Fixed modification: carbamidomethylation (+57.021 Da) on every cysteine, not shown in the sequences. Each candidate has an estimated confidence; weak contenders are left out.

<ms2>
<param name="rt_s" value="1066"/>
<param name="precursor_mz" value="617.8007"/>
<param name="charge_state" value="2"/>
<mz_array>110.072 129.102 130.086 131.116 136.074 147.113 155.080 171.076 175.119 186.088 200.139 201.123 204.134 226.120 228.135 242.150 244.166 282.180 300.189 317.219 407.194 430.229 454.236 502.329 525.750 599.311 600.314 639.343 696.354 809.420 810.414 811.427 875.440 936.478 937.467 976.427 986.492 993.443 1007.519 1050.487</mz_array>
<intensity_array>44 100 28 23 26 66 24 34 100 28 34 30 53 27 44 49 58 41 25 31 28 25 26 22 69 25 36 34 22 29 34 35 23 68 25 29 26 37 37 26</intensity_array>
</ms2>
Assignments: y1 +K = 147.113, y3 +ME = 407.194, y8 = 993.443, b2 +LQ = 242.150, y1-H2O = 129.102, y1-NH3 = 130.086, y8-NH3 = 976.427, b7-H2O = 810.414
Candidates, best first: {"LQQEESIMEK": "90%"}
PTMs: none; Chemical formula: C51H87N13O20S; Theoretical neutral mass: 1233.5911 Da; Error: -3.4 ppm; Organism: Bos taurus; Residues the ladder does not order: L1-Q2, Q3-I7, M8-E9

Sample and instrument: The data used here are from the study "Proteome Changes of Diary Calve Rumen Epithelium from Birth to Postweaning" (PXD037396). Sample organism: Bos taurus. The proteins were cleaved with trypsin. These are HCD spectra acquired on Q Exactive HF.